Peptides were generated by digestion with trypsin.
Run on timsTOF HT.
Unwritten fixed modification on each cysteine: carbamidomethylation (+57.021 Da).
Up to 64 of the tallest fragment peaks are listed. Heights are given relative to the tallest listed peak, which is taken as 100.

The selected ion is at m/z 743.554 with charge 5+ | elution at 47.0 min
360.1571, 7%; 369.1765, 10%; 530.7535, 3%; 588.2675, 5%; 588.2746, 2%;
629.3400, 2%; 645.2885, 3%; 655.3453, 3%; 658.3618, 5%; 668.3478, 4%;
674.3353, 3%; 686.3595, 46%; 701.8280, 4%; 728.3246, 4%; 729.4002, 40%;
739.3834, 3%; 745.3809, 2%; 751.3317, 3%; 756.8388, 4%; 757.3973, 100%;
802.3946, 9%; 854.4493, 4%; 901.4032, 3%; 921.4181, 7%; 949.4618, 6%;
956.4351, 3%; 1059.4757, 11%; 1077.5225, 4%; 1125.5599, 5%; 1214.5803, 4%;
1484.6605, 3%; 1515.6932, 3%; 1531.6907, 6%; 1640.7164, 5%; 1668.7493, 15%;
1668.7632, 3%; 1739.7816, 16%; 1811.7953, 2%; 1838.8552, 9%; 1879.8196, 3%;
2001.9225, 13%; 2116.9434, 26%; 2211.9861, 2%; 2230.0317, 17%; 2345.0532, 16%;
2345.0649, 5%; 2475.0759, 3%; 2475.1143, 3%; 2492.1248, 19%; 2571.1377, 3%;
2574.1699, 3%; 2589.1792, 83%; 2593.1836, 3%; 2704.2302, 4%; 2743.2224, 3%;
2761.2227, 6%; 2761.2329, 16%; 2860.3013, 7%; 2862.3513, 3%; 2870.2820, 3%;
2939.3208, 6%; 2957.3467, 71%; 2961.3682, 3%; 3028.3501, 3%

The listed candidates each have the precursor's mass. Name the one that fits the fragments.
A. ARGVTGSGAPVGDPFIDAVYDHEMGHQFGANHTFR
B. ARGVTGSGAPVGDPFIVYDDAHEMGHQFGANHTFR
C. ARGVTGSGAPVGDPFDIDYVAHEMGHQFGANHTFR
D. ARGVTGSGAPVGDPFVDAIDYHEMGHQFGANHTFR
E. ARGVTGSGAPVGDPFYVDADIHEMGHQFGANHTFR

Answer: C, ARGVTGSGAPVGDPFDIDYVAHEMGHQFGANHTFR.

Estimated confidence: 98%
Matched peaks: internal DPF = 360.1571, internal PVGD = 369.1765, y9-NH3²⁺ = 530.7535, internal PFDID = 588.2675, b7 = 629.3400, a8 = 658.3618, b8-H2O = 668.3478, y5 = 674.3353, b8 = 686.3595, y12²⁺ = 701.8280, a9 = 729.4002, b9-H2O = 739.3834, y6 = 745.3809, internal PFDIDY = 751.3317, b9 = 757.3973, y7 = 802.3946, b10 = 854.4493, y8 = 949.4618, y9 = 1077.5225, b13 = 1125.5599, y10 = 1214.5803, y13 = 1531.6907, y14 = 1668.7493, y15 = 1739.7816, y16 = 1838.8552, y17 = 2001.9225, y18 = 2116.9434, y19 = 2230.0317, y20 = 2345.0532, y21-NH3 = 2475.0759, y21 = 2492.1248, y22-H2O = 2571.1377, y22 = 2589.1792, y23 = 2704.2302, y24-H2O = 2743.2224, y24 = 2761.2227, y25 = 2860.3013, y26-H2O = 2939.3208, y26 = 2957.3467, y27 = 3028.3501